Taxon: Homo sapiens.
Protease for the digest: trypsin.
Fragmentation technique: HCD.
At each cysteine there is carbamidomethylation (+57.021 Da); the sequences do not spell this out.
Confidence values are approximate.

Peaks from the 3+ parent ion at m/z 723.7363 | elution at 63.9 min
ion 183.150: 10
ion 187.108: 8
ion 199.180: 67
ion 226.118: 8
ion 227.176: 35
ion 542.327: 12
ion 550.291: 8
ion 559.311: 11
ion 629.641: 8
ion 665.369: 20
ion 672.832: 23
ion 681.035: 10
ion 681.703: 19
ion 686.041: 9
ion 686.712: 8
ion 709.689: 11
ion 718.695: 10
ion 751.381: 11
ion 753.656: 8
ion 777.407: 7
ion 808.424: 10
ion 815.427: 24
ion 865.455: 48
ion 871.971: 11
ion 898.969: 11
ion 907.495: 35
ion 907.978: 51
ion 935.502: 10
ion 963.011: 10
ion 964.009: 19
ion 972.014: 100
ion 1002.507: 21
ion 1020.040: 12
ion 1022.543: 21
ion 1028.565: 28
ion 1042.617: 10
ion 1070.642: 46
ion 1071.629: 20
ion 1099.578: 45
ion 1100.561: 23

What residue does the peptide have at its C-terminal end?
K, lysine.

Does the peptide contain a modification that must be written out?
No, none to report.

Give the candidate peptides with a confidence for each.
ILEALQRVFPHAEFRTNK [almost certain]

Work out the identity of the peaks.
665.369,y5
865.455,y7
1002.507,y8
1099.578,y9
550.291,y9^2
815.427,y13^2
871.971,y14^2
907.495,y15^2
972.014,y16^2
1028.565,y17^2
686.041,y17^3
227.176,b2
1070.642,b9
898.969,y15-NH3^2
963.011,y16-H2O^2
1020.040,y17-NH3^2
199.180,a2